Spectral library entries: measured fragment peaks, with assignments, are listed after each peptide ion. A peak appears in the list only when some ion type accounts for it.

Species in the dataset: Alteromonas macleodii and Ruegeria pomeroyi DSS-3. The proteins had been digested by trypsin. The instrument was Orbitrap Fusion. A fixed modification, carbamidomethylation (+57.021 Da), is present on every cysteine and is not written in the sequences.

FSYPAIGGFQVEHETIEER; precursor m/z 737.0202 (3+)
158.092	13	y1-NH3
175.119	100	y1
207.113	30	a2
217.098	24	b2-H2O
235.107	25	b2
304.161	31	y2
380.160	13	b3-H2O
647.333	47	y5
765.862	63	y13²⁺
776.375	26	y6
822.402	48	y14²⁺
822.907	56	y14²⁺+i
857.921	42	y15²⁺
906.452	55	y16²⁺
906.946	83	y16²⁺+i
913.437	44	y7
1024.473	27	y8-H2O
1042.467	42	y8
1141.556	39	y9
1530.700	15	y13
ID confidence: 99%

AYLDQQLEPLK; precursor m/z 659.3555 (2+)
183.149	11	PL-CO internal
201.123	5	LD-CO internal
207.112	100	a2
211.144	9	PL internal
215.139	3	LE-CO internal
229.118	6	LD internal
235.107	60	b2
242.150	3	QL internal
243.134	3	LE internal
244.092	10	DQ internal
249.159	9	YL-CO internal
257.124	5	QQ internal
260.196	10	y2
277.154	3	YL internal
339.238	5	y3-H2O
348.192	5	b3
353.181	6	QLE-H2O internal
357.176	7	LDQ internal
357.249	78	y3
371.193	3	QLE internal
372.150	11	DQQ internal
392.183	4	YLD internal
419.245	4	y7-H2O²⁺
463.218	3	b4
468.281	18	y4-H2O
485.236	10	LDQQ internal
486.293	14	y4
599.377	12	y5
719.333	2	b6
837.485	3	y7-H2O
838.466	13	y7-NH3
855.493	13	y7
953.498	5	y8-NH3
970.519	45	y8
1066.573	3	y9-NH3
1083.602	34	y9
ID confidence: 99%

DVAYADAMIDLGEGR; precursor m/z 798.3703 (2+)
158.092	4	y1-NH3
171.112	2	VA internal
175.119	9	y1
187.073	6	AD internal
187.107	70	a2
201.123	10	ID-CO internal
203.084	2	AM internal
207.112	31	AY-CO internal
215.102	100	b2
229.118	8	ID internal
232.140	27	y2
235.107	25	AY internal
245.130	1	MI internal
258.108	7	ADA internal
268.129	2	b3-H2O
286.139	89	b3
300.155	2	LGE internal
306.145	6	AYA internal
316.167	2	AMI internal
318.111	4	DAM internal
334.175	2	VAY internal
350.134	19	YAD internal
357.178	5	LGEG internal
360.159	2	MID internal
389.150	4	ADAM internal
401.174	4	y4-NH3
418.204	24	y4
431.193	4	b4-H2O
449.204	12	b4
502.230	3	b5-H2O
514.262	2	y5-NH3
520.243	5	b5
531.288	62	y5
617.254	3	b6-H2O
629.287	2	y6-NH3
635.267	2	b6
646.314	39	y6
688.289	1	b7-H2O
706.302	6	b7
759.398	40	y7
837.343	1	b8
890.439	40	y8
932.413	1	b9-H2O
961.476	52	y9
1058.497	2	y10-H2O
1059.481	2	y10-NH3
1076.502	68	y10
1129.522	2	y11-H2O
1147.540	71	y11
1310.604	28	y12
1381.634	15	y13
ID confidence: 99%

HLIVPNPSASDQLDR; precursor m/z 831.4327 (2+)
175.118	11	y1
199.180	1	LI-CO internal
212.103	4	PN internal
223.155	38	a2
227.175	4	LI internal
251.150	73	b2
336.238	2	a3
346.223	39	b3-H2O
364.233	42	b3
435.307	8	a4
445.293	2	b4-H2O
463.302	34	b4
531.288	15	y4
822.425	3	p-H2O²⁺
988.466	10	y9
1102.500	4	y10
1181.551	2	y11-H2O
1199.563	100	y11
1298.630	22	y12
1411.715	30	y13
1524.797	5	y14
ID confidence: 99%